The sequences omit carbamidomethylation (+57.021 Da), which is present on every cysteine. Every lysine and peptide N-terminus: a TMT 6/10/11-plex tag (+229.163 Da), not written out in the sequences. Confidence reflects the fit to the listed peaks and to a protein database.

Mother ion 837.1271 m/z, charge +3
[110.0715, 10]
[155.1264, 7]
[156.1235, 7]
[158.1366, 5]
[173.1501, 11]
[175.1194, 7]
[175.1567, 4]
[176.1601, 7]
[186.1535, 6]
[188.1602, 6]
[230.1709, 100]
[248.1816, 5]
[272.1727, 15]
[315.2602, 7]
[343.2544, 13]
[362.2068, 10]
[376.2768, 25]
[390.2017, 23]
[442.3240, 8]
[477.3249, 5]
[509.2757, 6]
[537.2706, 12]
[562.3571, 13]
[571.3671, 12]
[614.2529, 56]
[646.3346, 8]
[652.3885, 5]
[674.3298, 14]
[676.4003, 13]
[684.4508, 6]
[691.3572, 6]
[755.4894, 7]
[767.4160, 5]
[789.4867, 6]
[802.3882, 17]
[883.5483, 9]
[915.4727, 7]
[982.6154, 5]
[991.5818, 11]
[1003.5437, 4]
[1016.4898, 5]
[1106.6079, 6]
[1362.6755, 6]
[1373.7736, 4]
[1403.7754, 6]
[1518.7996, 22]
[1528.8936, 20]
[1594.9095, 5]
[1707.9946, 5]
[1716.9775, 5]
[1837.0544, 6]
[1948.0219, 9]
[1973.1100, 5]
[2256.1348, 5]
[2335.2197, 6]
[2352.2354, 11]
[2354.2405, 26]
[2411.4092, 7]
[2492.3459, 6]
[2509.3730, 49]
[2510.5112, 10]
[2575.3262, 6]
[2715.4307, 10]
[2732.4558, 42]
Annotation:
* 376.2768 = y1
* 562.3571 = y2
* 676.4003 = y3
* 789.4867 = y4
* 991.5818 = y6
* 1106.6079 = y7
* 1594.9095 = y9
* 1707.9946 = y10
* 1973.1100 = y12
* 390.2017 = b1
* 537.2706 = b2
* 674.3298 = b3
* 802.3882 = b4
* 915.4727 = b5
* 1403.7754 = b7
* 1518.7996 = b8
* 1948.0219 = b12
* 362.2068 = a1
* 509.2757 = a2
* 646.3346 = a3
* 2509.3730 = prec
* 110.0715 = imm(H)
* 230.1709 = intact tag
Peptide call: CFHQLMKDTTLNWK
Posterior probability: 99%
Other candidates: none in contention
Chemical formula: C105[13C]12H184N25[15N]3O28S2
Precursor mass error: +0.2 ppm
Matched intensity: 49%
Bond coverage: 11 of 13
Source protein: Thymidylate kinase (DTYMK, P23919)
Protein positions: 163-176
Species: Homo sapiens
Neutral mass: 2508.359 Da
Residues whose order the peaks leave open: M6-K7

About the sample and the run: Sample origin: Homo sapiens. Sample details: strain: iPSC line with NKX2-1 GFP and SFTPC tdTomato reporters; material: iPSC-derived alveolar epithelial type 2 cells; genotype: doxycycline-inducible KRAS G12D in AAVS1; extract: whole proteome; tmt mix: doxycycline vs vehicle. Proteolytic enzyme: trypsin. Acquisition was done on Q Exactive HF-X. Processing: isotope clusters collapsed and converted to charge 1; other peaks left as measured.